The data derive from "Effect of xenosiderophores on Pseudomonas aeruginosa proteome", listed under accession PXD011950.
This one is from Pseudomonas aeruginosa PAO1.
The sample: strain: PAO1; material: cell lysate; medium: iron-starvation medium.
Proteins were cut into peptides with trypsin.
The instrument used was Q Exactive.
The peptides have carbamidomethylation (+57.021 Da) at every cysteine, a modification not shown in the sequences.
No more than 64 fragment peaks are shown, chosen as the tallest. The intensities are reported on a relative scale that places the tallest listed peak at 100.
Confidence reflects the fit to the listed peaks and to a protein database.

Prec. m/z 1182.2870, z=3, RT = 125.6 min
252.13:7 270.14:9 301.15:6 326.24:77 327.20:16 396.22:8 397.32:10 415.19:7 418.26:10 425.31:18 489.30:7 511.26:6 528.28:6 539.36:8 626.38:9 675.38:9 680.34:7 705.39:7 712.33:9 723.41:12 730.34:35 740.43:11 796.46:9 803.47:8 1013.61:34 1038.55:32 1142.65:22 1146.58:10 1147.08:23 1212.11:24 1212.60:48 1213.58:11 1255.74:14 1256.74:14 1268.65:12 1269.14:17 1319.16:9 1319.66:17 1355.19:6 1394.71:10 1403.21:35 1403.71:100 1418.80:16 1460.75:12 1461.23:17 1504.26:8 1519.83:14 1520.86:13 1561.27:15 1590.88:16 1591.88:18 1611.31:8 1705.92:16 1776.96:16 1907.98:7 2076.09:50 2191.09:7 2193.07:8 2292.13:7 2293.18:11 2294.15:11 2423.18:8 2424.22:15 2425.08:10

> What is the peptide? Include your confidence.
VILVNSNPATIMTDPAMADATYIEPIKWATVAK
Chance of being right: 99%

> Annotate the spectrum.
int. PAT-H2O (252.13); int. PAT (270.14); int. VNS (301.15); b3 (326.24); int. LVN (327.20); a4 (397.32); int. VNSN (415.19); y4 (418.26); b4 (425.31); y5 (489.30); b5 (539.36); b6 (626.38); y6 (675.38); b7-NH3 (723.41); b7 (740.43); y7 (803.47); y9 (1013.61); y19(2+) (1038.55); y10 (1142.65); y21(2+) (1146.58); y21(2+) M+1 (1147.08); y22(2+) (1212.11); y22(2+) M+1 (1212.60); y11 (1255.74); y11 M+1 (1256.74); y23(2+) (1268.65); y24(2+) (1319.16); y24(2+) M+1 (1319.66); y26-NH3(2+) (1394.71); y26(2+) (1403.21); y26(2+) M+1 (1403.71); y12 (1418.80); y13 (1519.83); y14 (1590.88); y14 M+1 (1591.88); y15 (1705.92); y16 (1776.96); y17 (1907.98); y19 (2076.09); y20 (2191.09); y21 (2292.13); y22 (2423.18)

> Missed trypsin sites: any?
1, after K27.

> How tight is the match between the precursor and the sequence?
Calculated m/z: 1182.2858; error: +1.0 ppm.

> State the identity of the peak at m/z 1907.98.
m/z 1907.98 = y17; the last 17 residues (MADATYIEPIKWATVAK), charge 1+.

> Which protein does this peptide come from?
Carbamoyl phosphate synthase large chain (carB, P38100), residues 44 to 76.